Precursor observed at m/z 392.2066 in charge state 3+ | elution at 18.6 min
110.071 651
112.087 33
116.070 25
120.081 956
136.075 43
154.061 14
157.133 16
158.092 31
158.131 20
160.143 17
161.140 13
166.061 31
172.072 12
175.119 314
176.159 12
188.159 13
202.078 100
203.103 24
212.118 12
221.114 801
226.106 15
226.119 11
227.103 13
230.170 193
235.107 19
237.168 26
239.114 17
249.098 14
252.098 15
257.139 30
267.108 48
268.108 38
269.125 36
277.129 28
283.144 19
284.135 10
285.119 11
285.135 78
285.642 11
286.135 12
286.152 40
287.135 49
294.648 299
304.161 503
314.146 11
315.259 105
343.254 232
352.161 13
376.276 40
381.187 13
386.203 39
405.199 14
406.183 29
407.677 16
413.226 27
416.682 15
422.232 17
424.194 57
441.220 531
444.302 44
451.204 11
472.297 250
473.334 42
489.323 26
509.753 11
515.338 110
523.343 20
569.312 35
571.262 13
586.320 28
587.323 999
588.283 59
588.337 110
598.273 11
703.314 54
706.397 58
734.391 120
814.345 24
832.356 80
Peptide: [TMT6plex]-IEDFHER
Estimated confidence: secure, 99%
Could also be: none
Error: -0.1 ppm
Share of listed intensity explained: 86%
Bonds covered: 6 of 6
Labelled peaks: y1 175.119, y2 304.161, y3 441.220, y3++ 221.114, y4 588.283, y4++ 294.648, y5 703.314, y5++ 352.161, y6 832.356, y6++ 416.682, b1 343.254, b2 472.297, b3 587.323, b4 734.391, y1-NH3 158.092, y2-H2O 286.152, y2-NH3 287.135, y3-NH3 424.194, y4-NH3 571.262, y4-H2O++ 285.642, y4-NH3++ 286.135, y6-H2O 814.345, y6-H2O++ 407.677, b3-H2O 569.312, a1 315.259, a2 444.302, a4 706.397, parent-H2O+++ 386.203, int HE-CO 239.114, int HE-H2O 249.098, int FH-CO 257.139, int HE 267.108, int FH 285.135, imm(H) 110.071, imm(R-NH3) 112.087, imm(F) 120.081, tag ion 230.170

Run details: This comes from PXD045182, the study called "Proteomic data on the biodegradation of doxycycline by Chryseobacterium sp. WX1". The analysed material came from Chryseobacterium sp. P567. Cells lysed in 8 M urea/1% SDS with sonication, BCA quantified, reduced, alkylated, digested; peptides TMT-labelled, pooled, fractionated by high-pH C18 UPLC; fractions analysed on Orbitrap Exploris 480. Proteolysis was carried out with trypsin. Fragmentation by HCD; spectra measured on Orbitrap Exploris 480.